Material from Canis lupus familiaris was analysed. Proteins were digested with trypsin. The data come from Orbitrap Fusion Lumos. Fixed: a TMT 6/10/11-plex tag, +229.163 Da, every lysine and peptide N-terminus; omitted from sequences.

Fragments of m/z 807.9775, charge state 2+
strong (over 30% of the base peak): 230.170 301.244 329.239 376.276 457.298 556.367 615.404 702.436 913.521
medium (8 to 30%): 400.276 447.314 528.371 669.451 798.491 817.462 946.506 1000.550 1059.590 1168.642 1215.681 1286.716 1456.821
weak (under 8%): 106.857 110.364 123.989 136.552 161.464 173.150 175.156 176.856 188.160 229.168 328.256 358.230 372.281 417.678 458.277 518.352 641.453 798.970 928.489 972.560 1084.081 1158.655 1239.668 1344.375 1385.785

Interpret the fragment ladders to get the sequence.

Precursor neutral mass is 1613.940 Da (m/z 807.9775, charge state 2+).

y fragments, read from the C-terminus, starting with one water and one proton (19.018):
y1 376.276: +357.258 = K(+229.16)
y2 447.314: +71.038 = A
y3 518.352: +71.038 = A
y4 615.404: +97.052 = P
y5 702.436: +87.032 = S
y6 817.462: +115.026 = D
y7 946.506: +129.044 = E
y8 1059.590: +113.084 = L/I
y9 1158.655: +99.065 = V
y10 1215.681: +57.026 = G
y11 1286.716: +71.035 = A
Subtract the last y ion from the whole peptide (MH+): 328.23 = V with the terminal +229.16

Beginning at a proton (1.007), read the b ions from the N-terminus:
b1 329.239: +328.232 = V with the terminal +229.16
b2 400.276: +71.037 = A
b3 457.298: +57.022 = G
b4 556.367: +99.069 = V
b5 669.451: +113.084 = L/I
b6 798.491: +129.040 = E
b7 913.521: +115.030 = D
b8 1000.550: +87.029 = S
b10 1168.642: +168.092 = a gap (could be A + P, in either order)
Gap from the last b ion to MH+ - H2O: 428.30 = a gap (could be A + K(+229.16), in either order)

The peptide VAGVLEDSPAAK is the match, with a theoretical mass of 1613.939 Da. The ladders do not distinguish L from I.

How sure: almost certain
Annotated peaks: y1 at 376.276; y2 at 447.314; y3 at 518.352; y4 at 615.404; y5 at 702.436; y6 at 817.462; y7 at 946.506; y8 at 1059.590; y9 at 1158.655; y10 at 1215.681; y11 at 1286.716; b1 at 329.239; b2 at 400.276; b3 at 457.298; b4 at 556.367; b5 at 669.451; b6 at 798.491; b7 at 913.521; b8 at 1000.550; b10 at 1168.642; y7-H2O at 928.489; a1 at 301.244; a2 at 372.281; a4 at 528.371; a5 at 641.453; a8 at 972.560; precursor-H2O 2+ at 798.970; intact tag at 230.170